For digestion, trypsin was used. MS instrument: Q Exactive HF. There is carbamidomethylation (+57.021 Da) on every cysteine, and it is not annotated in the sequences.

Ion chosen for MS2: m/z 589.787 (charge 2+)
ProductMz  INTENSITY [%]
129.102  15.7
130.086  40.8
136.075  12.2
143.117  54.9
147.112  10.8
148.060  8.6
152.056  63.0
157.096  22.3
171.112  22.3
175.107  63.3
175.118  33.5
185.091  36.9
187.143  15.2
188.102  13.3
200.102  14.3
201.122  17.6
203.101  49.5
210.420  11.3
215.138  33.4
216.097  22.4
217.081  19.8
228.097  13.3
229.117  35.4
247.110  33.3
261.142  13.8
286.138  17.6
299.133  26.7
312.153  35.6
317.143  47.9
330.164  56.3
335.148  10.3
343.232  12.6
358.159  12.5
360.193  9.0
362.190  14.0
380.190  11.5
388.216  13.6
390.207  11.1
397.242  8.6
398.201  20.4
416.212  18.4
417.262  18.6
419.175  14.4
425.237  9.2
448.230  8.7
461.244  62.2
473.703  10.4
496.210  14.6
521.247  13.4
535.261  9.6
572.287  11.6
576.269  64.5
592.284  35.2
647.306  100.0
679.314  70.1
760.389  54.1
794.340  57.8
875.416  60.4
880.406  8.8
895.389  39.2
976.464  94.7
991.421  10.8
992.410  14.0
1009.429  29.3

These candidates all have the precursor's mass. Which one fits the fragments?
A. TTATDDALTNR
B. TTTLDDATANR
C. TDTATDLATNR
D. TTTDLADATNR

(D)

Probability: 99%
Matched peaks: a2+ = 175.107 | y1+ = 175.118 | b2-H2O+ = 185.091 | b2+ = 203.101 | b3-H2O+ = 286.138 | internal-TDL-H2O = 312.153 | internal-TDL = 330.164 | y3+ = 390.207 | b4+ = 419.175 | y4+ = 461.244 | y5+ = 576.269 | y6+ = 647.306 | y7+ = 760.389 | y8+ = 875.416 | y9+ = 976.464
Likely also present: GLNTDSGSICR [z=2] - b2+ = 171.112 | y2+ = 335.148 | y3+ = 448.230 | y4+ = 535.261 | y5+ = 592.284 | y6+ = 679.314 | y7+ = 794.340 | y8+ = 895.389 | y9+ = 1009.429